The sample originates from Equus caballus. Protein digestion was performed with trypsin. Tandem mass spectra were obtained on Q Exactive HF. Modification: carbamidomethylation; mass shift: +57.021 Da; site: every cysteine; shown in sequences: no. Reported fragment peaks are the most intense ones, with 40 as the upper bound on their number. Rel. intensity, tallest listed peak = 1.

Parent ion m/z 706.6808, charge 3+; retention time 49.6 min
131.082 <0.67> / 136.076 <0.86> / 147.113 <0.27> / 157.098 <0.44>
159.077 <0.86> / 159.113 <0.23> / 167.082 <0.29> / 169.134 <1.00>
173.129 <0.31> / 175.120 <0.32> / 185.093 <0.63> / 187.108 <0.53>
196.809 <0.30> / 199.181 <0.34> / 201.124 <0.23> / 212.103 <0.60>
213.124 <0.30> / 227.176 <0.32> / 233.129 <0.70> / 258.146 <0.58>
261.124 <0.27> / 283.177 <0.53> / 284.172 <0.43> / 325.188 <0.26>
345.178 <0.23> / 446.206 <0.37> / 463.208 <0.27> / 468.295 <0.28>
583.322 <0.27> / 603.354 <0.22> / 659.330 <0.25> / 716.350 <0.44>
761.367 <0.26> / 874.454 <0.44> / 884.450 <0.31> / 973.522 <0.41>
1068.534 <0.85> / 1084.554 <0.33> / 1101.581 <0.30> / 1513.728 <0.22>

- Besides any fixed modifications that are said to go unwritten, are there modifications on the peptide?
  No, nothing to report.

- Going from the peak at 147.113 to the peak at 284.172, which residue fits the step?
  The spacing comes out at 137.059. That corresponds to histidine (H), residue mass 137.059.

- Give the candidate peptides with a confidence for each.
    SAVSPYPSFNPSSDVDALHK (99%)

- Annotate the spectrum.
  131.082: a2
136.076: imm(Y)
147.113: y1
159.077: b2
258.146: b3
284.172: y2
345.178: b4
446.206: PSFN internal
468.295: y4
583.322: y5
884.450: y8
1068.534: y10
1513.728: y14

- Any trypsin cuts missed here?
  No site was missed.

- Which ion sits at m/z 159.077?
  Peak at m/z 159.077, assigned b2: the first 2 residues (SA), charge 1+.

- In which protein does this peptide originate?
  Annexin A1 (ANXA1, Q8HZM6), residues 34 to 53.